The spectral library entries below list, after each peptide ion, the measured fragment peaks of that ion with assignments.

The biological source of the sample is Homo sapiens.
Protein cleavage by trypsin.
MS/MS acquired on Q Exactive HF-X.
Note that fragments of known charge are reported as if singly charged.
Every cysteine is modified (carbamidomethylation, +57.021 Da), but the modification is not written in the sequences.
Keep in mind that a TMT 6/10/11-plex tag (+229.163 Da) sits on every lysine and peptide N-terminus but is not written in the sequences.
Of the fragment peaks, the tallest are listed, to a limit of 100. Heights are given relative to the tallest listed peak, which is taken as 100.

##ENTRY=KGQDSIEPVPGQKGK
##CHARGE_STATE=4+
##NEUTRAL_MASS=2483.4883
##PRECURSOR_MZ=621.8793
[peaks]
1) 102.055 / 2% (imm(E))
2) 110.071 / 9%
3) 133.043 / 3%
4) 155.126 / 1%
5) 164.119 / 2%
6) 169.134 / 6% (internal-PV-CO)
7) 173.129 / 1% (internal-SI-CO)
8) 173.150 / 2%
9) 175.119 / 4%
10) 176.160 / 2%
11) 188.160 / 1%
12) 197.129 / 2% (internal-PV)
13) 201.124 / 1% (internal-SI)
14) 207.125 / 2%
15) 214.079 / 2%
16) 225.099 / 1%
17) 230.171 / 23% (cleaved tag)
18) 235.120 / 1%
19) 253.094 / 1%
20) 283.141 / 2% (internal-PGQ)
21) 313.245 / 1%
22) 335.150 / 1%
23) 350.146 / 1%
24) 376.277 / 3% (y1)
25) 420.224 / 3%
26) 433.298 / 8% (y2)
27) 449.771 / 2%
28) 457.786 / 1%
29) 533.305 / 3%
30) 559.435 / 2% (a1)
31) 587.429 / 3% (b1)
32) 632.374 / 4%
33) 640.399 / 1% (internal-PGQK)
34) 644.451 / 1% (b2)
35) 714.393 / 3%
36) 715.432 / 2%
37) 732.423 / 1%
38) 733.420 / 2%
39) 742.388 / 2%
40) 744.514 / 3% (a3)
41) 747.402 / 6%
42) 772.510 / 4% (b3)
43) 790.558 / 4% (y3)
44) 795.449 / 2%
45) 813.461 / 12%
46) 815.552 / 4%
47) 823.447 / 1%
48) 842.460 / 3%
49) 843.528 / 1%
50) 884.462 / 2%
51) 887.537 / 49% (b4)
52) 914.565 / 1%
53) 915.564 / 29%
54) 917.571 / 14%
55) 918.617 / 1% (y4)
56) 927.548 / 3%
57) 946.575 / 5% (a5)
58) 954.540 / 2%
59) 956.555 / 4% (b5-H2O)
60) 974.569 / 27% (b5)
61) 975.636 / 5% (y5)
62) 981.515 / 2%
63) 982.517 / 4%
64) 1042.651 / 4%
65) 1059.572 / 5%
66) 1059.659 / 18% (a6)
67) 1067.622 / 4%
68) 1072.691 / 83% (y6)
69) 1087.653 / 19% (b6)
70) 1110.683 / 1%
71) 1113.694 / 3%
72) 1158.658 / 2%
73) 1171.761 / 3% (y7)
74) 1172.698 / 4%
75) 1182.668 / 2%
76) 1188.701 / 9% (a7)
77) 1198.684 / 2% (b7-H2O)
78) 1216.697 / 50% (b7)
79) 1223.716 / 1%
80) 1257.697 / 2%
81) 1268.812 / 21% (y8)
82) 1313.751 / 19% (b8)
83) 1379.839 / 9% (y9-H2O)
84) 1384.822 / 4% (a9)
85) 1397.856 / 3% (y9)
86) 1412.819 / 11% (b9)
87) 1416.620 / 1%
88) 1491.801 / 4%
89) 1598.975 / 4%
90) 1709.851 / 1%
91) 1852.871 / 2%
92) 2170.254 / 5%
93) 2176.269 / 2%
94) 2255.340 / 2%
95) 2310.360 / 5%
96) 2328.380 / 41%
97) 2467.489 / 6%
98) 2484.502 / 100% (prec)
99) 2950.693 / 1%
100) 3007.458 / 1%
Chance of being right: 99%

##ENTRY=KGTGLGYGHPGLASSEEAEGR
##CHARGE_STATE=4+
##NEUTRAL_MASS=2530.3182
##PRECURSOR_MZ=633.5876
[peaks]
1) 101.071 / 2%
2) 102.055 / 1% (imm(E))
3) 110.071 / 64% (imm(H))
4) 112.087 / 2% (imm(R-NH3))
5) 116.071 / 1%
6) 134.072 / 2%
7) 136.076 / 6% (imm(Y))
8) 143.118 / 1% (internal-GL-CO)
9) 155.082 / 26% (internal-PG)
10) 158.093 / 3% (y1-NH3)
11) 167.093 / 8% (internal-GH-CO)
12) 171.113 / 1% (internal-GL)
13) 172.109 / 1%
14) 173.092 / 1% (internal-EA-CO)
15) 175.119 / 6% (y1)
16) 195.088 / 1% (internal-GH)
17) 201.087 / 1% (internal-EA)
18) 215.114 / 2% (y2-NH3)
19) 217.082 / 1% (internal-SE)
20) 230.171 / 11% (cleaved tag)
21) 232.141 / 13% (y2)
22) 235.120 / 1% (internal-HP)
23) 240.171 / 7%
24) 249.168 / 1%
25) 268.166 / 14% (internal-PGL)
26) 274.130 / 1%
27) 280.221 / 1%
28) 292.141 / 1% (internal-GHP)
29) 301.244 / 1%
30) 311.208 / 4%
31) 329.240 / 2%
32) 339.203 / 4% (internal-PGLA)
33) 361.184 / 1% (y3)
34) 400.277 / 9%
35) 432.221 / 8% (y4)
36) 561.264 / 7% (y5)
37) 572.828 / 1%
38) 587.430 / 3% (b1)
39) 601.880 / 3%
40) 690.307 / 4% (y6)
41) 745.499 / 2% (b3)
42) 777.339 / 11% (y7)
43) 802.520 / 6% (b4)
44) 846.358 / 2% (y8-H2O)
45) 864.371 / 24% (y8)
46) 887.610 / 7% (a5)
47) 890.506 / 1%
48) 915.604 / 9% (b5)
49) 917.397 / 2% (y9-H2O)
50) 935.409 / 27% (y9)
51) 944.632 / 1% (a6)
52) 972.626 / 31% (b6)
53) 1034.584 / 2%
54) 1037.592 / 3%
55) 1048.493 / 8% (y10)
56) 1087.499 / 1% (y11-H2O)
57) 1105.514 / 19% (y11)
58) 1107.695 / 24% (a7)
59) 1135.689 / 30% (b7)
60) 1143.647 / 1%
61) 1146.658 / 6%
62) 1148.725 / 4%
63) 1152.716 / 3%
64) 1164.717 / 6% (a8)
65) 1172.645 / 1%
66) 1184.561 / 2% (y12-H2O)
67) 1192.712 / 100% (b8)
68) 1202.568 / 20% (y12)
69) 1260.688 / 1%
70) 1265.753 / 2%
71) 1285.782 / 8%
72) 1301.776 / 61% (a9)
73) 1329.771 / 35% (b9)
74) 1426.826 / 1% (b10)
75) 1465.835 / 1% (b11-H2O)
76) 1483.845 / 19% (b11)
77) 1568.934 / 8% (a12)
78) 1596.928 / 3% (b12)
79) 1667.966 / 3% (b13)
80) 1736.987 / 2% (b14-H2O)
81) 1868.186 / 2%
82) 1896.005 / 1%
83) 1899.100 / 2%
84) 2374.217 / 3%
85) 2433.406 / 1%
86) 2530.338 / 3%
Chance of being right: 99%